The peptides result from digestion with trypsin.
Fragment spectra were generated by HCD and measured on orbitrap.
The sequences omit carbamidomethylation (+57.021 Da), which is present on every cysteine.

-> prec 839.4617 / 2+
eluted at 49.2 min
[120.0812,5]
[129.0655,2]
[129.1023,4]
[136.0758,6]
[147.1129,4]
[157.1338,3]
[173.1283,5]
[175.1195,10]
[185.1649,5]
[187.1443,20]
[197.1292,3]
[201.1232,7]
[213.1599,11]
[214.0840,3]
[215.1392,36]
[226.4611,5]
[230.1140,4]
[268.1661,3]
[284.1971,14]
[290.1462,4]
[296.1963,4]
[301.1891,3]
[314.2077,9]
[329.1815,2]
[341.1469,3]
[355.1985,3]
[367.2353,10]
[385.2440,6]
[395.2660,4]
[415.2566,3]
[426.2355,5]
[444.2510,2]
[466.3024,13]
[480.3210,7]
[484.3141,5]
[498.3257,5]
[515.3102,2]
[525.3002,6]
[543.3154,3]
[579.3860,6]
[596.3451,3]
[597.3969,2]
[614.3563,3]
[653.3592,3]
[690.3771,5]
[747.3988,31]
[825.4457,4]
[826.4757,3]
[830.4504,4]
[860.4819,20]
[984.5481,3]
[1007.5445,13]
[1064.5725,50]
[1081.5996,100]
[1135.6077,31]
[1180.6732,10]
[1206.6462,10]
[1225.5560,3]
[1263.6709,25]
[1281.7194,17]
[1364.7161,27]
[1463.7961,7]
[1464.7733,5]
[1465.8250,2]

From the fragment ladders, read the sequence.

A precursor at m/z 839.4617 with charge 2+ means a neutral mass of 1676.909 Da.

Reading from the C-terminal end, the y series starts at water plus a proton (19.018):
y1 175.1195: +156.1017 = R
y2 290.1462: +115.0267 = D
y 690.3771: +400.2309 = residues left unassigned
y 747.3988: +57.0217 = G
y 860.4819: +113.0831 = L/I
y 1007.5445: +147.0626 = F
y 1064.5725: +57.0280 = G
y 1135.6077: +71.0352 = A
y 1206.6462: +71.0385 = A
y 1263.6709: +57.0247 = G
y 1364.7161: +101.0452 = T
y 1463.7961: +99.0800 = V
What remains between the final y ion and the whole peptide (MH+)? 214.12 = maybe L/I + T; order not shown

b fragments, read from the N-terminus, starting with one proton (1.007):
b2 215.1392: +214.1319 = maybe L/I + T; order not shown
b3 314.2077: +99.0685 = V
b4 415.2566: +101.0489 = T
b 543.3154: +128.0588 = maybe Q, or A + G; order not shown
b 614.3563: +71.0409 = A

Reading, N- to C-terminus: [214.1319 Da]VTGAAGFLG[400.2309 Da]DR (unresolved stretches are given as masses). L is written for L/I.

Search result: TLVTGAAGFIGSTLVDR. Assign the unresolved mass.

TL accounts for the 214.1319 gap (calc. 214.132).
STLV accounts for the 400.2309 gap (calc. 400.232).
Whole peptide: calculated 1676.910 Da, measured 1676.909.

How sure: 99%
Peak labels: y1 = 175.12 | y2 = 290.15 | y6 = 690.38 | y7 = 747.40 | y8 = 860.48 | y9 = 1007.54 | y10 = 1064.57 | y11 = 1135.61 | y12 = 1206.65 | y13 = 1263.67 | y14 = 1364.72 | y15 = 1463.80 | b2 = 215.14 | b3 = 314.21 | b4 = 415.26 | b6 = 543.32 | b7 = 614.36 | b2-H2O = 197.13 | b3-H2O = 296.20 | b6-H2O = 525.30 | b7-H2O = 596.35 | b8-H2O = 653.36 | a2 = 187.14 | p-H2O++ = 830.45 | internal GA = 129.07 | internal VT-CO = 173.13 | internal LV-CO = 185.16 | internal VT = 201.12 | internal LV = 213.16 | internal TGA = 230.11 | internal VTGA = 329.18 | Imm-F = 120.08